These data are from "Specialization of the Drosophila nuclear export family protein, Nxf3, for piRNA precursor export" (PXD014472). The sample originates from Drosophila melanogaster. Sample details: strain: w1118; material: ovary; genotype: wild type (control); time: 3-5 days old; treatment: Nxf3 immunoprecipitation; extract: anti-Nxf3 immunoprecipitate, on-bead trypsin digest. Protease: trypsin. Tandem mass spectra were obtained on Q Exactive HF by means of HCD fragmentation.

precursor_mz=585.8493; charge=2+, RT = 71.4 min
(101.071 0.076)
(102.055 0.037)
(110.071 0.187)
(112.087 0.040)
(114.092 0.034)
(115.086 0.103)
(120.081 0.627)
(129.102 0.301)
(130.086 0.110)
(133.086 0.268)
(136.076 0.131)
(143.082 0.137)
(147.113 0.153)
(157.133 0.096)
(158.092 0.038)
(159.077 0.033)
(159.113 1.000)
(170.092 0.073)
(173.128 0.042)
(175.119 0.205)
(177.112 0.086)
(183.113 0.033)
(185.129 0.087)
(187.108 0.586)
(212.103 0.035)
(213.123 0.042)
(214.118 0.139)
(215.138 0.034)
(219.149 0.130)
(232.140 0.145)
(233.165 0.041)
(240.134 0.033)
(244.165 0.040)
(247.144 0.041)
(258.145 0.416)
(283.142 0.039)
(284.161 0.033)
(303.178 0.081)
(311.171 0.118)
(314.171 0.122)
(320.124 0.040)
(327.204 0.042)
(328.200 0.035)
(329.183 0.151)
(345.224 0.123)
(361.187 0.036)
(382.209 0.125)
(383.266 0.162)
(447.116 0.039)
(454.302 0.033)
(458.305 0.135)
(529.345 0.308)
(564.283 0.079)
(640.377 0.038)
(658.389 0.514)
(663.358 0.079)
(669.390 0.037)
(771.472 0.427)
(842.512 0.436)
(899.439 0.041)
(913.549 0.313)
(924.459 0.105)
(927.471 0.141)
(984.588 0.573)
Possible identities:
  SVAAALEALIGR [99%]
Chemical formula: C51H91N15O16 | Calculated mass: 1169.6768 Da | Precursor mass error: +6.2 ppm | Intensity explained: 65% | Backbone bonds with an ion: 10 of 11 | Precursor neutral mass: 1169.684 Da
Peaks accounted for:
* 159.113 = a2
* 187.108 = b2
* 984.588 = y10
* 658.389 = y6
* 842.512 = y8
* 771.472 = y7
* 258.145 = b3
* 913.549 = y9
* 529.345 = y5
* 175.119 = y1
* 329.183 = b4
* 232.140 = y2
* 214.118 = int(AAA)
* 143.082 = int(AA)
* 458.305 = y4
* 382.209 = b5-18
* 345.224 = y3
* 314.171 = int(ALE)
* 311.171 = b4-18
* 115.086 = int(AA-28)
* 157.133 = int(AL-28)
* 185.129 = int(AL)
* 327.204 = int(AAAL)
* 112.087 = Imm-R-17
* 158.092 = y1-17
* 640.377 = y6-18
* 102.055 = Imm-E
* 328.200 = y3-17
* 240.134 = b3-18